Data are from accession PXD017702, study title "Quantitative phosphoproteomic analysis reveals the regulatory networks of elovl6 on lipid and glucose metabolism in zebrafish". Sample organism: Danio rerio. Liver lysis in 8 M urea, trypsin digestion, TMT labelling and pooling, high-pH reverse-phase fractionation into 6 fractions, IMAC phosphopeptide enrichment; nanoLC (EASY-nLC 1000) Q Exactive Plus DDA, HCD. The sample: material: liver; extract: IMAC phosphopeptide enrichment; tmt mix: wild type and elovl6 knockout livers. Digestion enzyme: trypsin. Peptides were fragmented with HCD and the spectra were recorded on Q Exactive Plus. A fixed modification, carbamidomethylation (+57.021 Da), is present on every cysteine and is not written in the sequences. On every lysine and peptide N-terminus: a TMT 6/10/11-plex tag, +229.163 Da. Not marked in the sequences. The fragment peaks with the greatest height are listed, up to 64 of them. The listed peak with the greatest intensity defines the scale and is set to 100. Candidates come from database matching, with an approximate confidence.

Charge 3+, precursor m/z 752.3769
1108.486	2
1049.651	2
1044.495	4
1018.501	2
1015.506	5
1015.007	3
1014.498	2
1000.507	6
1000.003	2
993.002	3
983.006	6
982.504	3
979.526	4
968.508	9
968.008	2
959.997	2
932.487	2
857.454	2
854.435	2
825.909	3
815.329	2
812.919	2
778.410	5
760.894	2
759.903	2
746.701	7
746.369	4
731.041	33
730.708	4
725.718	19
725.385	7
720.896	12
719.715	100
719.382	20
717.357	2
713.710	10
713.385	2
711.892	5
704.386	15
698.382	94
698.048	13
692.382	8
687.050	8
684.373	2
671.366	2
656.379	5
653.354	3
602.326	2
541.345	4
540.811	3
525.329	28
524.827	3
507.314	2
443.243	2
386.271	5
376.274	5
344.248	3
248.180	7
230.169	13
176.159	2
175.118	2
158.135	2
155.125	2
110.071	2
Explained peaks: y1 376.274; y2 507.314; y5 1049.651; y5^2 525.329; y7^2 656.379; y8^2 720.896; y9^2 778.410; b1 386.271; b4 815.329; y8-H2O^2 711.892; y10-H3PO4^2 812.919; b3-H3PO4 602.326; b4-H3PO4 717.357; b7-H3PO4 1108.486; b10-H3PO4^2 825.909; precursor-H3PO4^3 719.715; precursor-CH4SO^3 731.041; precursor-H2O^3 746.369; precursor-NH3^3 746.701; tag ion 230.169
Sequences that fit:
#1 RM[Oxidation]S[Phospho]DEFDKGQMK	near certain, 99%
Mods: oxidation on M2 and phosphorylation on S3
Chemical formula: C84[13C]12H159N21[15N]3O31PS2
Precursor error: -0.3 ppm
Backbone bonds with an ion: 7 of 11
Source protein: BCL2 associated agonist of cell death b isoform X1 (badb, A0AC58G053)
Position in protein: 101-112
Organism: Danio rerio